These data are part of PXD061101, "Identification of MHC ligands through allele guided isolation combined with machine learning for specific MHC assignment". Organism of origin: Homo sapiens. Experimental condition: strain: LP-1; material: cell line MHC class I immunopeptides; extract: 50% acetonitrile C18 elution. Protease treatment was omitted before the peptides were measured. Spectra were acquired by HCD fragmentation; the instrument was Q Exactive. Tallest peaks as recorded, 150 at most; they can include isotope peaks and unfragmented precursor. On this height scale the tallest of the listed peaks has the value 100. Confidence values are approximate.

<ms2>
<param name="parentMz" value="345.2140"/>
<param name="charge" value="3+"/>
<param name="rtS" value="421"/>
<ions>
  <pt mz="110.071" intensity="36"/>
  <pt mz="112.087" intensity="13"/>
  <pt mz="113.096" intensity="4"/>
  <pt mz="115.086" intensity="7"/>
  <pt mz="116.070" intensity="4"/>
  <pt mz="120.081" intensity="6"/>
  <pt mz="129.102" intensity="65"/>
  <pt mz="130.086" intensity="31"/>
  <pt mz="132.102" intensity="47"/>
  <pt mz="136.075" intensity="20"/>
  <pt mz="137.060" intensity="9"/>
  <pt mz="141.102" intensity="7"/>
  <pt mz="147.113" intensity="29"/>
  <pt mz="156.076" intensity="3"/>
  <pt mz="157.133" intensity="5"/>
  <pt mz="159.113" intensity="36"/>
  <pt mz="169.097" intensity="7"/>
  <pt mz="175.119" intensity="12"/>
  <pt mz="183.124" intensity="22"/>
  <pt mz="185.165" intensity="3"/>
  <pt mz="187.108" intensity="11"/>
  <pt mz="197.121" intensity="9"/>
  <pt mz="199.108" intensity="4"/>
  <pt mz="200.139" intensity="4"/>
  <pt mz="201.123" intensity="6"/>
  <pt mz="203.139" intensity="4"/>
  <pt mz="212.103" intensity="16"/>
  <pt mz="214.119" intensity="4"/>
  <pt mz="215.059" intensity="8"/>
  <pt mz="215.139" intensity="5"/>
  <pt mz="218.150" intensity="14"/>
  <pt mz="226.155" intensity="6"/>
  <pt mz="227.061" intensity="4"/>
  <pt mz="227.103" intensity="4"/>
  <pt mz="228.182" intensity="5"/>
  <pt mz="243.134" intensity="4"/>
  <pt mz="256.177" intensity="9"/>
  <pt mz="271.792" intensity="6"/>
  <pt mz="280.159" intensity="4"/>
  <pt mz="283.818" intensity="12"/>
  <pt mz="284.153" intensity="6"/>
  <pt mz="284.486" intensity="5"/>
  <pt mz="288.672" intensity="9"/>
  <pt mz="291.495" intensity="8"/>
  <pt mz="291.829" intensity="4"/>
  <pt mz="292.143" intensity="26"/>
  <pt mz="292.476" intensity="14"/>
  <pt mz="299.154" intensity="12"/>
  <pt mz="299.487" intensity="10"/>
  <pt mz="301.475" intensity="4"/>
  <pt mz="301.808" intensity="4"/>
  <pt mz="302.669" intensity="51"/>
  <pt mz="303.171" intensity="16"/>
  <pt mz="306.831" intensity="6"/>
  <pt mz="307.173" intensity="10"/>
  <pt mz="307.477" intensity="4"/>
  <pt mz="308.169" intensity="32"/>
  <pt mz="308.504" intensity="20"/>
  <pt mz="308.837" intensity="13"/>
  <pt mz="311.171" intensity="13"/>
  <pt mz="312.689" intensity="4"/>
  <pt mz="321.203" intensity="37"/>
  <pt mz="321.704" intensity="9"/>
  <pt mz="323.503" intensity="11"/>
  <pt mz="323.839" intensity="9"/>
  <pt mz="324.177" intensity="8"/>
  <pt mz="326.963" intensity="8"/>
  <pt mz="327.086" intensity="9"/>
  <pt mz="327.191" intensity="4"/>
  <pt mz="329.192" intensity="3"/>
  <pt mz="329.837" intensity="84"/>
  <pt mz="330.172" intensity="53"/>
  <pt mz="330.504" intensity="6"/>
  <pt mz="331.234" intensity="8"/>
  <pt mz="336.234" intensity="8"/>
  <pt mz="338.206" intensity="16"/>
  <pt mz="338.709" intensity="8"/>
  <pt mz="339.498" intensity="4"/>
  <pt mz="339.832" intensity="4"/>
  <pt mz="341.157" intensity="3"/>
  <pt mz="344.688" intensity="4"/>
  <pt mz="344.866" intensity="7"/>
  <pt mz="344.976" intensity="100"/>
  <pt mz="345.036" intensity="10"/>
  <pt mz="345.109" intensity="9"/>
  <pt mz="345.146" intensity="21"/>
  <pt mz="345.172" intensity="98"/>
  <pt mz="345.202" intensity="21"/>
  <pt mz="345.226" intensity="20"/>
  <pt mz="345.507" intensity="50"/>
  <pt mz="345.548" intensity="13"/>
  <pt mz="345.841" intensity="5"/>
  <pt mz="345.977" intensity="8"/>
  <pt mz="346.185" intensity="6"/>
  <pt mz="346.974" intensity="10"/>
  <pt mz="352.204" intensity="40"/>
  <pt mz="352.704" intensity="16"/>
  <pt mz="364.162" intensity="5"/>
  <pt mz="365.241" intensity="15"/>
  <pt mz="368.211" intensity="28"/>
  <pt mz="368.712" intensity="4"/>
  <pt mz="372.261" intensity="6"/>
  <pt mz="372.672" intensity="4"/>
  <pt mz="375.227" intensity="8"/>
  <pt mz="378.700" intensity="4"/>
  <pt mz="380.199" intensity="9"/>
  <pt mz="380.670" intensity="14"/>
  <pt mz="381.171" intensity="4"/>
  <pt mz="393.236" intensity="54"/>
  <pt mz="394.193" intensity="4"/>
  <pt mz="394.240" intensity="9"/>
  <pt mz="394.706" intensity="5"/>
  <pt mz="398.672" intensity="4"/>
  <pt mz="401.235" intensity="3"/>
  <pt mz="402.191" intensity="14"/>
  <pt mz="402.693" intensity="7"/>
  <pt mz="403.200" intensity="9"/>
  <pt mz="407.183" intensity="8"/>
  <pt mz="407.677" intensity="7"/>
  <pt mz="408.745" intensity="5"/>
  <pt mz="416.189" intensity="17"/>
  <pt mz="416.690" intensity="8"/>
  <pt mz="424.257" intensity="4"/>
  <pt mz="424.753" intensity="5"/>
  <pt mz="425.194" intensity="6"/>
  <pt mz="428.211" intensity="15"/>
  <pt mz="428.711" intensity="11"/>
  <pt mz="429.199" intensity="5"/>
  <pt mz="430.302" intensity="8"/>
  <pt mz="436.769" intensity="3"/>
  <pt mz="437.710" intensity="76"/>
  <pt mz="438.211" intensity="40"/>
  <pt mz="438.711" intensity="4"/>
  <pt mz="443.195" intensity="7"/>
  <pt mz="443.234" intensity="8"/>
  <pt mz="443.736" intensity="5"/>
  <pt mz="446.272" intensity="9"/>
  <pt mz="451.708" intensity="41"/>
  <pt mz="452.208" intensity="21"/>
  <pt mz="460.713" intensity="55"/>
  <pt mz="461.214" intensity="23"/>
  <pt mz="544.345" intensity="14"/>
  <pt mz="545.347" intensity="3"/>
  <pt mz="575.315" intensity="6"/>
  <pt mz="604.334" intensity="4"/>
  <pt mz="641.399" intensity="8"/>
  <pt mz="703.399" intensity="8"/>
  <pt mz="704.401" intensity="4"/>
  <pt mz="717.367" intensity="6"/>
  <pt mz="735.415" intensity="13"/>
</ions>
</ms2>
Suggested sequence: RVHPNVLAK [99%]
Error: +0.9 ppm
Explained intensity: 26%
Bond coverage: 7 of 8
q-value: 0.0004
From protein: Pseudouridylate synthase RPUSD4, mitochondrial (RPUSD4, Q96CM3)
Protein positions: 85-93
Observed mass: 1032.620 Da
Order not shown by the fragments: R1-V2
Matched peaks:
ion	m/z
y1	147.113
y2	218.150
y3	331.234
y4	430.302
y5	544.345
y6	641.399
y6++	321.203
b2	256.177
b3	393.236
b3++	197.121
b5	604.334
b5++	302.669
b6	703.399
b6++	352.204
b7++	408.745
y1-H2O	129.102
y1-NH3	130.086
y2-H2O	200.139
y2-NH3	201.123
y6-NH3++	312.689
b2-NH3++	120.081
b3-H2O	375.227
a2	228.182
a3	365.241
int PNV	311.171
int PNVL	424.257
imm. H	110.071
imm. R-NH3	112.087
b5++ isotope	303.171
y6++ isotope	321.704
b6++ isotope	352.704
b3 isotope	394.240
y5 isotope	545.347
b6 isotope	704.401